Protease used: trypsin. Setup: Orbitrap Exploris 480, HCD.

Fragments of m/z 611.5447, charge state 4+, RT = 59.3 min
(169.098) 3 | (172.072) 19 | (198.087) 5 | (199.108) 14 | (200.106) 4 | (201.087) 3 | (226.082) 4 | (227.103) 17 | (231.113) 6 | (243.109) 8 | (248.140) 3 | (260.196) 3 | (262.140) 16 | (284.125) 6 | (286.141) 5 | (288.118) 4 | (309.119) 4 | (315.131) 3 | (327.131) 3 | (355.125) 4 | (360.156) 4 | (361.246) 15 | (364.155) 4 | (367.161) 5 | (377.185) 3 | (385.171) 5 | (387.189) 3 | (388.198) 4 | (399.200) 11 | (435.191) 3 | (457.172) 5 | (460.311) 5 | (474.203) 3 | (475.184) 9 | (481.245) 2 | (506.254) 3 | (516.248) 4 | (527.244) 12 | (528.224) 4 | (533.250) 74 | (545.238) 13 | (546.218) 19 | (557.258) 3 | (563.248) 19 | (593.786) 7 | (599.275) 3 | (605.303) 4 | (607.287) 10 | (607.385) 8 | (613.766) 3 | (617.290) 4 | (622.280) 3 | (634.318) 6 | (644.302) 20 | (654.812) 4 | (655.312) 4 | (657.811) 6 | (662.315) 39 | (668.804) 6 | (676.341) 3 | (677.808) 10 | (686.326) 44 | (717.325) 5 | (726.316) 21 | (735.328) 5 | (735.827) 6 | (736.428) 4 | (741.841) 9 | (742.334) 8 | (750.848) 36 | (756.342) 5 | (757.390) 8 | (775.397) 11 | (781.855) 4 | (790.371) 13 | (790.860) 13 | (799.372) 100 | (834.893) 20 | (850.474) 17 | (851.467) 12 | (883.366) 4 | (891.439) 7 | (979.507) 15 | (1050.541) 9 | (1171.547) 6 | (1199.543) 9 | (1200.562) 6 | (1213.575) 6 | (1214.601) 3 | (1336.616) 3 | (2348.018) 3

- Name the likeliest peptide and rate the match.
  QFTDAVLAPEGTPNREGNFHDK, almost certain, 99%

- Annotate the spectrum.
  int AP	169.10
int GN	172.07
int TP	199.11
y3++	200.11
int PE	227.10
a2+	248.14
y2+	262.14
int PEG	284.13
int DAV	286.14
int TDA	288.12
b3-NH3+	360.16
b3+	377.19
int PEGT	385.17
int TDAV	387.19
y3+	399.20
int FTDA	435.19
b4-H2O+	474.20
b4-NH3+	475.18
y14+++	533.25
b5-H2O+	545.24
b5-NH3+	546.22
b5+	563.25
y10++	607.29
a6+	634.32
b6-H2O+	644.30
y11++	657.81
b6+	662.32
y12-NH3++	677.81
y12++	686.33
y6+	717.33
y13-H2O++	741.84
y13-NH3++	742.33
y13++	750.85
b7-H2O+	757.39
b7+	775.40
y14-H2O++	790.37
y14-NH3++	790.86
y14++	799.37
y15++	834.89
y16++	891.44
y10+	1213.58

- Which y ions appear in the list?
  y2, y3, y6, y10, y11, y12, y13, y14, y15 and y16.